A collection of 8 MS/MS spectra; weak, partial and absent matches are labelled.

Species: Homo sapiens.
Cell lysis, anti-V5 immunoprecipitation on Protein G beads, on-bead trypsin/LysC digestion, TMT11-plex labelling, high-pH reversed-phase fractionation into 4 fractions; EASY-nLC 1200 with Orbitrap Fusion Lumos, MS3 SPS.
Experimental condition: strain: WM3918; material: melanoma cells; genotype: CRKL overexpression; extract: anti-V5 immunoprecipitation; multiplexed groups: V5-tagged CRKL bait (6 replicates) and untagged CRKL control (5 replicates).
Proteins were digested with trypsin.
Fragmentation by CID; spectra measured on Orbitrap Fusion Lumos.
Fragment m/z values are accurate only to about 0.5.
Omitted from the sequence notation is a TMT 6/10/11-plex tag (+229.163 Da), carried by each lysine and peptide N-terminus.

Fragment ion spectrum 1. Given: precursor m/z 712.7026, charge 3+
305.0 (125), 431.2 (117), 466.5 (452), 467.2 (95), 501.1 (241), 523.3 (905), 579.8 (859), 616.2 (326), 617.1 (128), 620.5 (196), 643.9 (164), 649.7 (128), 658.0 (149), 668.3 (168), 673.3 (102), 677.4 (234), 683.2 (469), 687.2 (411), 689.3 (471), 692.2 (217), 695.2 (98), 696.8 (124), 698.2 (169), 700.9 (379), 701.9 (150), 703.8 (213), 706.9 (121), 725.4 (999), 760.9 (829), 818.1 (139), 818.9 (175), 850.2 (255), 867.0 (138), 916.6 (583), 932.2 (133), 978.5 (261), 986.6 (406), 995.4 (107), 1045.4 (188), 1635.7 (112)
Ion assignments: y3 +SAQ = 305.0, y5 +PV = 501.1, y6 +D = 616.2, y7 +A = 687.2, y8 +Y = 850.2, y9 +Q = 978.5, b5(2+) = 431.2, b6 +A = 932.2, b7 +L = 1045.4, b7(2+) = 523.3, b8(2+) +L = 579.8, b9(2+) +Q = 643.9, b10(2+) +Y = 725.4, b11(2+) +A = 760.9, b12 +D = 1635.7, b12(2+) = 818.9, b13(2+) +P = 867.0, b14(2+) +V = 916.6, b16(2+) +SA = 995.4, b16-H2O(2+) = 986.6, parent-H2O(3+) = 706.9, y6 13C = 617.1
What it could be:
- NNQFQALLQYADPVSAQ (confidence 90%)
Chemical formula: C92[13C]4H147N24[15N]O30; Precursor error: +0.4 ppm; Share of listed intensity explained: 66%; Source protein: Polypyrimidine tract-binding protein 1 (PTBP1, P26599)

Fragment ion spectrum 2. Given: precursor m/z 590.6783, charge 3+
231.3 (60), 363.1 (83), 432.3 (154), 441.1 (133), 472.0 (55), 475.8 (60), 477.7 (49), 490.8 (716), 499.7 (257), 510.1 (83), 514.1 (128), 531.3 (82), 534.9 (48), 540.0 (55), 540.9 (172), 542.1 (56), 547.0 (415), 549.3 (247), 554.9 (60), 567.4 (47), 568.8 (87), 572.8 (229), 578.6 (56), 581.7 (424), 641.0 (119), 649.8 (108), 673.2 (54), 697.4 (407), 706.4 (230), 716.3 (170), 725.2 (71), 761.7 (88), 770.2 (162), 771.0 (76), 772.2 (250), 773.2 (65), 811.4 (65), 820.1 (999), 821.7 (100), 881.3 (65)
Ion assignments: y2 +VL = 231.3, y7 = 772.2, b8(2+) = 499.7, b9(2+) +V = 549.3, b11(2+) +NS = 649.8, b12(2+) +I = 706.4, b14(2+) +QV = 820.1, b8-H2O(2+) = 490.8, b11-H2O(2+) = 641.0, b12-H2O(2+) or a5 = 697.4, y7 13C = 773.2
What it could be:
- VEPAVSSVVNSIQVL (confidence 90%)
Chemical formula: C76[13C]4H137N18[15N]O25; Precursor error: -0.4 ppm; Share of listed intensity explained: 51%; Source protein: Ribosome-binding protein 1 (RRBP1, Q9P2E9)

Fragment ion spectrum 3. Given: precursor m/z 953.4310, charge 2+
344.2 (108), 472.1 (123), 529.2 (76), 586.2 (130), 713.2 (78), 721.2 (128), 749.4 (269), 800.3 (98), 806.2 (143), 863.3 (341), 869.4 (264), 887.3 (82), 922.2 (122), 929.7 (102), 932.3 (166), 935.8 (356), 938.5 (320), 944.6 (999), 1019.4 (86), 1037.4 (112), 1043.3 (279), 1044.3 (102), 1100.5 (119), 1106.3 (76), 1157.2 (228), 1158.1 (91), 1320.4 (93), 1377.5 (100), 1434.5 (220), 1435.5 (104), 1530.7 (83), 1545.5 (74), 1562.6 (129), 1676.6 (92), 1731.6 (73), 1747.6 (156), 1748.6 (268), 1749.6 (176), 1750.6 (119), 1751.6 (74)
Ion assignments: y7 = 713.2, y8 +S = 800.3, y9 +S = 887.3, y11 +S[-18.0106]S = 1043.3, y12 +G = 1100.5, y13 +G = 1157.2, y14 +Y = 1320.4, y15 +G = 1377.5, y16 +G = 1434.5, y17 +Q = 1562.6, b1 +N = 344.2, b2 +Q = 472.1, b3 +G = 529.2, b4 +G = 586.2, b5 +Y = 749.4, b6 +G = 806.2, b7 +G = 863.3, b8 +S[-18.0106] = 932.3, b9 +S = 1019.4, b10 +S = 1106.3, b17 = 1731.6, y17-NH3 = 1545.5, a5 = 721.2, parent-H2O(2+) = 944.6, y11 13C = 1044.3, y13 13C = 1158.1, y16 13C = 1435.5
What it could be:
- NQGGYGGS[-18.0106]SSSSSYGSGR (confidence 45%)
- NQGGYGGSSS[-18.0106]SSSYGSGR (confidence 25%)
- NQGGYGGSS[-18.0106]SSSSYGSGR (confidence 15%)
These differ only in where the modification sits.

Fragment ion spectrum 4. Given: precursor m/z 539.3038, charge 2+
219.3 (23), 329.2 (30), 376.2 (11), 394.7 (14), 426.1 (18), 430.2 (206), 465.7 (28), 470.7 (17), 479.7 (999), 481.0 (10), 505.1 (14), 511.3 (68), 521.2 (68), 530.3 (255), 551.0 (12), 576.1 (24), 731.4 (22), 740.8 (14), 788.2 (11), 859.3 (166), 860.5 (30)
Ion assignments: y2 +VT = 219.3, b5 = 731.4, b7 +GA = 859.3, y4-H2O = 329.2, a2 = 430.2, parent-H2O(2+) = 530.3, b7 13C = 860.5
What it could be:
- DLTTAGAVT (confidence 75%)

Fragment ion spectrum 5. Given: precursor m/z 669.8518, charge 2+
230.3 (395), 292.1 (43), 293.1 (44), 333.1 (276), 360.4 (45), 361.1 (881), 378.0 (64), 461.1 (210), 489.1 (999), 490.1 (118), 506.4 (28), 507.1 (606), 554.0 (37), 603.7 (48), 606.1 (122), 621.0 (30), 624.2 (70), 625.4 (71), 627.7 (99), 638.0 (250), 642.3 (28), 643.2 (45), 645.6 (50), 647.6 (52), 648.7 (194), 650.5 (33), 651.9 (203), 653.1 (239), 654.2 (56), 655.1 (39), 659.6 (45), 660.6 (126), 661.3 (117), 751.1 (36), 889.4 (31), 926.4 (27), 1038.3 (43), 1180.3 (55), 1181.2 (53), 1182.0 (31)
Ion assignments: y12 = 1038.3, b5 = 645.6, a2 = 360.4, parent-H2O(2+) = 660.6
What it could be:
- ASSLGGGFGGGSR (confidence 60%)

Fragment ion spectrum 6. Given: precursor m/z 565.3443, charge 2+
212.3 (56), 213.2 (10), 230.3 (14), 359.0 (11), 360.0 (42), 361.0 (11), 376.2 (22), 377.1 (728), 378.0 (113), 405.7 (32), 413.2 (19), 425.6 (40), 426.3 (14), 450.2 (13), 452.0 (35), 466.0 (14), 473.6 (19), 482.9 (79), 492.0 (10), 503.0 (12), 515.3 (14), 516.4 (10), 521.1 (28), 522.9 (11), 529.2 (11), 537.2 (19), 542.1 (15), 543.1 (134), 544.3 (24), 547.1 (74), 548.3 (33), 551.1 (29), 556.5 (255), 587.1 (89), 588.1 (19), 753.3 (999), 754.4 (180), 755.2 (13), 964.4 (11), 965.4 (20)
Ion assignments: y3 +PNF = 377.1, y5 +PL = 587.1, b3 +ISL = 543.1, b5 +PL = 753.3, y3-NH3 = 360.0, parent-H2O(2+) = 556.5, y3-NH3 13C = 361.0, y3 13C = 378.0, b3 13C = 544.3, y5 13C = 588.1, b5 13C = 754.4
What it could be:
- ISLPLPNF (confidence 20%)
- LSLPLPNF (confidence 20%)
Mass alone cannot separate the I and L versions.

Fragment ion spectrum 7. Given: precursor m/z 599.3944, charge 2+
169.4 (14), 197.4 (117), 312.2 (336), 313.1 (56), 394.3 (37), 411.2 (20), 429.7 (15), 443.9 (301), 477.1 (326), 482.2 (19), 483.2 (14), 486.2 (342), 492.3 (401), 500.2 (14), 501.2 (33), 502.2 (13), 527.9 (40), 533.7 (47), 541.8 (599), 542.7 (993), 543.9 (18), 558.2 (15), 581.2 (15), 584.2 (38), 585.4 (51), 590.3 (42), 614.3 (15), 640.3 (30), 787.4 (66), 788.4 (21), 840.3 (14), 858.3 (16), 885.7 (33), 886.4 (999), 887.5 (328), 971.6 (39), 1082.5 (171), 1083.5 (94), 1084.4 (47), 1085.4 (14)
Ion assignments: y3 +PVP = 312.2, y4 +V = 411.2, b4 = 640.3, b5 +F = 787.4, b6 +V = 886.4, b8 +PV = 1082.5, parent-H2O(2+) = 590.3, b5 13C = 788.4, b6 13C = 887.5, b8 13C = 1083.5
What it could be:
- AIIIFVPVP (confidence 99%)
Chemical formula: C58[13C]4H101N10[15N]O12; Precursor error: +0.6 ppm; Share of listed intensity explained: 36%; Source protein: Small ribosomal subunit protein eS7 (RPS7, P62081)

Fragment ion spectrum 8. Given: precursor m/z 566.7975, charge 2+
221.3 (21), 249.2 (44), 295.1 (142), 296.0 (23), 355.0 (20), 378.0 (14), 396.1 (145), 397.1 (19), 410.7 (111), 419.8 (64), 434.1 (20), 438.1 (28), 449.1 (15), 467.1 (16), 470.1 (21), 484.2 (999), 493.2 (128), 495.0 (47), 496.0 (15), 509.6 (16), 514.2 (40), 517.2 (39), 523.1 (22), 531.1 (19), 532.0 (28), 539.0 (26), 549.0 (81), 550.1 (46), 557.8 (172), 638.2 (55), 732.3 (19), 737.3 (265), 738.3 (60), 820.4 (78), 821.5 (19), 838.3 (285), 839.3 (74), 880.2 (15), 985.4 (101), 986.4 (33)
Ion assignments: y2 +FE = 295.1, y3 +T = 396.1, y4 +V = 495.0, b4 = 638.2, b5 +V = 737.3, b6 +T = 838.3, b7 +F = 985.4, b6-H2O = 820.4, parent-H2O(2+) = 557.8, y3 13C = 397.1, y4 13C = 496.0, b5 13C = 738.3, b6-H2O 13C = 821.5, b6 13C = 839.3, b7 13C = 986.4
What it could be:
- GFGFVTFE (confidence 99%)
Chemical formula: C53[13C]4H78N9[15N]O14; Precursor error: +0.1 ppm; Share of listed intensity explained: 45%